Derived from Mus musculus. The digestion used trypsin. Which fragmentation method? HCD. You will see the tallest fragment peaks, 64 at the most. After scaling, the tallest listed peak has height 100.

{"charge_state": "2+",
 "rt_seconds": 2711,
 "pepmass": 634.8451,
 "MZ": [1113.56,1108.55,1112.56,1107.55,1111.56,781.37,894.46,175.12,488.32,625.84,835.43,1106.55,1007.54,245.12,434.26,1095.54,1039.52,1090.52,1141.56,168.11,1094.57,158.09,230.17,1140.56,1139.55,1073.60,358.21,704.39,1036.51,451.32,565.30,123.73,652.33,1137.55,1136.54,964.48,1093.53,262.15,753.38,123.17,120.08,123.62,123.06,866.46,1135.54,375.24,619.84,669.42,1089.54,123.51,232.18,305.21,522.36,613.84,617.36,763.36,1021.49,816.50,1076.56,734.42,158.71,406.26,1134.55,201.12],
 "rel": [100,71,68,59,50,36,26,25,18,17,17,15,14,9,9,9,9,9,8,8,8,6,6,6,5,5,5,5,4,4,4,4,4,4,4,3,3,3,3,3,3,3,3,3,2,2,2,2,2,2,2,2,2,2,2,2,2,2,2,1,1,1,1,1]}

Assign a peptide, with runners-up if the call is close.
(+304.21)-EMSEILSR [99%]

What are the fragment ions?
175.12: y1, 262.15: y2, 375.24: y3, 488.32: y4, 617.36: y5, 704.39: y6, 835.43: y7, 434.26: b1, 565.30: b2, 652.33: b3, 781.37: b4, 894.46: b5, 1007.54: b6, 1094.57: b7, 158.09: y1-17, 245.12: y2-17, 358.21: y3-17, 763.36: b4-18, 1076.56: b7-18, 406.26: a1, 753.38: a4, 866.46: a5, 625.84: prec-18^2, 305.21: tag ion